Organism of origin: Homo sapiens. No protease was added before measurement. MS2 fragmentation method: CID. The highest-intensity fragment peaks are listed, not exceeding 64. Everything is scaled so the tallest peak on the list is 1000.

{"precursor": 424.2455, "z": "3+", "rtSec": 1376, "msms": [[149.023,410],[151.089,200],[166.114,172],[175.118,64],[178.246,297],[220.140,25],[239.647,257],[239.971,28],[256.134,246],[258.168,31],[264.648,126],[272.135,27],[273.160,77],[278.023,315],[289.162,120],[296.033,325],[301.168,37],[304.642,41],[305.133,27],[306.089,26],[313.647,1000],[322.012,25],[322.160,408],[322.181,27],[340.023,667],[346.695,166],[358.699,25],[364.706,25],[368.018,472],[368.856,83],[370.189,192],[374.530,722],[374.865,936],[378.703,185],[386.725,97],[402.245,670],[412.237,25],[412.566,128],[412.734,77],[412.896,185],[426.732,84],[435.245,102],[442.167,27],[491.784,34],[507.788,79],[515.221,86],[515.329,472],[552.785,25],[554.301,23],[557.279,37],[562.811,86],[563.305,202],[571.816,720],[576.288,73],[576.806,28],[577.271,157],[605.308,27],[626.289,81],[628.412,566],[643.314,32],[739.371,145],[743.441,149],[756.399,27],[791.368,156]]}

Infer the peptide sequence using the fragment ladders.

The precursor sits at m/z 424.2455 with charge 3+, so the neutral mass is 1269.715 Da.

y series, read from the C-terminus, starting from water plus a proton (19.018):
y1 175.118: +156.100 = R
y2 289.162: +114.044 = N
y3 402.245: +113.083 = L/I
y4 515.329: +113.084 = L/I
y5 628.412: +113.083 = L/I
y6 743.441: +115.029 = D
Delta (MH+ - last y): 527.28 = a gap (residues unknown)

The b series is read from the N-terminus and starts from a proton (1.007):
b(n) 643.314: +642.307 = a gap (residues unknown)
b(n) 756.399: +113.085 = L/I

These singly charged ions give only part of the sequence: (527.28 Da)DLLLNR. L = Leu or Ile.

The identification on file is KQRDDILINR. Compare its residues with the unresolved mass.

The gap of 527.28 is KQRD, calculated 527.282.
Peptide mass: 1269.715 Da (calculated).

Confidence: 0.99
Identified fragments: 175.118 is y1+ | 256.134 is b4-NH3++ | 258.168 is y4++ | 264.648 is b4++ | 272.135 is y2-NH3+ | 289.162 is y2+ | 313.647 is b5-NH3++ | 322.160 is b5++ | 370.189 is b6-NH3++ | 378.703 is b6++ | 402.245 is y3+ | 426.732 is b7-NH3++ | 435.245 is b7++ | 491.784 is b8++ | 507.788 is y8++ | 515.221 is int. QRDD | 515.329 is y4+ | 562.811 is y9-H2O++ | 563.305 is y9-NH3++ | 571.816 is y9++ | 626.289 is b5-NH3+ | 628.412 is y5+ | 643.314 is b5+ | 739.371 is b6-NH3+ | 743.441 is y6+ | 756.399 is b6+